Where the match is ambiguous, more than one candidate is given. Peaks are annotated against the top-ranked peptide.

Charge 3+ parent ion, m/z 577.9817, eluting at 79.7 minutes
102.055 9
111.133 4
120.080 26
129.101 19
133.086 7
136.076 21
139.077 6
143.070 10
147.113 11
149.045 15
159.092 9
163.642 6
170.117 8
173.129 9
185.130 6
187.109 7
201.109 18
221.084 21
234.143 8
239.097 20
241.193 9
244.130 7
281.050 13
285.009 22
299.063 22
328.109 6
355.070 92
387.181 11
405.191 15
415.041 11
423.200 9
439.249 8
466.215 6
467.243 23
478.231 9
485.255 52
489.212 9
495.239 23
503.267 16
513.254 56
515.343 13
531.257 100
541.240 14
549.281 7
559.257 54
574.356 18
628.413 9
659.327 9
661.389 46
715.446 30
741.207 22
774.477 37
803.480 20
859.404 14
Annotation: [(147.113, "y1"), (234.143, "y2"), (574.356, "y6"), (661.389, "y7"), (774.477, "y8"), (659.327, "b7"), (859.404, "b9"), (129.101, "y1-H2O"), (102.055, "E immonium")]
Top hit: MGSAQALAEVISGLGLSK - good
Mods: none
Formula: C74H130N20O25S
Monoisotopic mass: 1730.9237 Da
Share of listed intensity explained: 16%
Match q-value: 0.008
Measured neutral mass: 1730.923 Da

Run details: Protein digestion was performed with trypsin.